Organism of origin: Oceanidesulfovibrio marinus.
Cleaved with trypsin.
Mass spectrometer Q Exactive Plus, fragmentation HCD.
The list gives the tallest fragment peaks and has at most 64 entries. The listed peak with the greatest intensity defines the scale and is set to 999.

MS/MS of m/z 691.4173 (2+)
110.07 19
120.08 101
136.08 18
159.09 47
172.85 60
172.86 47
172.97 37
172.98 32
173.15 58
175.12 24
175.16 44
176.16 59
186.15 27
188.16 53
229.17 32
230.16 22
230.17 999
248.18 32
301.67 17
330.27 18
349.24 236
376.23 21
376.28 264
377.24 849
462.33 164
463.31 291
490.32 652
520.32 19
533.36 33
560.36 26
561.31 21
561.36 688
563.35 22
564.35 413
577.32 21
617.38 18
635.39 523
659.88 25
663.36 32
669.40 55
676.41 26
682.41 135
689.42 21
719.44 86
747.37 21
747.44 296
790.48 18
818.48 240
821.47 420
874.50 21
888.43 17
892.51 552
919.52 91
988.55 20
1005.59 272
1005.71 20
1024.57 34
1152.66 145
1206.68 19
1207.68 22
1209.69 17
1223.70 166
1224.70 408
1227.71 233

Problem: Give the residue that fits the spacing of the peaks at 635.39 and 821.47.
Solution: Subtraction gives 186.08, which matches the residue mass of tryptophan (W) (186.08).

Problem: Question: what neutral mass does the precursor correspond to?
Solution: The expression (m/z − 1.00728) × 2 evaluates to 1380.820 Da.

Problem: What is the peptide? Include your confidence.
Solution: [+229.1629]-FIAWATSK[+229.1629]
Match probability: 0.99

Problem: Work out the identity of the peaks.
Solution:
* 230.17 = intact tag
* 377.24 = b1
* 561.36 = b3
* 490.32 = b2
* 892.51 = y6
* 635.39 = y4
* 821.47 = y5
* 564.35 = y3
* 747.44 = b4
* 463.31 = y2
* 1005.59 = y7
* 376.28 = y1
* 818.48 = b5
* 349.24 = a1
* 462.33 = a2
* 682.41 = precursor-H2O++
* 120.08 = imm. F
* 919.52 = b6
* 719.44 = a4
* 159.09 = imm. W
* 533.36 = a3
* 874.50 = y6-H2O
* 617.38 = y4-H2O
* 790.48 = a5

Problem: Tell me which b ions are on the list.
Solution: b1, b2, b3, b4, b5 and b6.

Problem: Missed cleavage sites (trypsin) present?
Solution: Zero missed sites.

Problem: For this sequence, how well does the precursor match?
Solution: With a calculated m/z of 691.4158, the error comes to +2.1 ppm.

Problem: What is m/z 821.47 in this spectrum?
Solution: The peak at m/z 821.47 is the ion y5, which here means the last 5 residues (WATSK), charge 1+.